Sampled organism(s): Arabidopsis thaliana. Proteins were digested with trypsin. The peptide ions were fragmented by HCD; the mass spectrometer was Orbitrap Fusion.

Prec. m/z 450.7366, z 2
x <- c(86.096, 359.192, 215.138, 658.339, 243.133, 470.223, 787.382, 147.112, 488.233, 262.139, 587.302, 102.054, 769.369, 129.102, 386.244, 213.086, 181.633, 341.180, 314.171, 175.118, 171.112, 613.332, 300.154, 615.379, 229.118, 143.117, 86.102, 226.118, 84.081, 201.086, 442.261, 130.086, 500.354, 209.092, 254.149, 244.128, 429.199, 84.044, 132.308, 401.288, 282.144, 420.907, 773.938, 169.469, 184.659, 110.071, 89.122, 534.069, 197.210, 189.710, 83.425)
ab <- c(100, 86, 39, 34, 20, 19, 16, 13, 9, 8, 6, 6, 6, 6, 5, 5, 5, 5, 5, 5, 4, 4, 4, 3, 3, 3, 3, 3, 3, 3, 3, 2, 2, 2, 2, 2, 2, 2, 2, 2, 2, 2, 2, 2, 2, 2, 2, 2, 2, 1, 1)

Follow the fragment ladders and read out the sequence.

The precursor has m/z 450.7366 and charge 2+, which gives a neutral mass of 899.459 Da.

y-ion ladder, read starting at the C-terminus, from H2O plus a proton (19.018):
y1 147.112: +128.094 = K
y2 262.139: +115.027 = D
y3 359.192: +97.053 = P
y4 488.233: +129.041 = E
y5 587.302: +99.069 = V
y6 658.339: +71.037 = A
y7 787.382: +129.043 = E
The whole peptide (MH+) lies 113.08 above the last y ion, matching L/I

The b series goes from the N-terminus, and its starting value is a proton (1.007):
b2 243.133: +242.126 = a mass that would fit E + L/I, or K + N
b3 314.171: +71.038 = A

Matched to IEAVEPDK, 899.460 Da calc. The steps do not tell L from I, so the letters chosen there are not shown by the ladders.

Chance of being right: 0.99
Annotated peaks: 147.11 = y(1), 262.14 = y(2), 359.19 = y(3), 488.23 = y(4), 587.30 = y(5), 658.34 = y(6), 787.38 = y(7), 243.13 = b(2), 314.17 = b(3), 129.10 = y(1)-H2O, 130.09 = y(1)-NH3, 244.13 = y(2)-H2O, 341.18 = y(3)-H2O, 470.22 = y(4)-H2O, 769.37 = y(7)-H2O, 215.14 = a(2), 143.12 = int AV-CO, 171.11 = int AV, 201.09 = int EA, 213.09 = int PD, 229.12 = int VE, 282.14 = int EAV-H2O, 300.15 = int EAV, 429.20 = int EAVE, 84.04 = immonium E-H2O, 84.08 = immonium K-NH3, 86.10 = immonium L/I, 102.05 = immonium E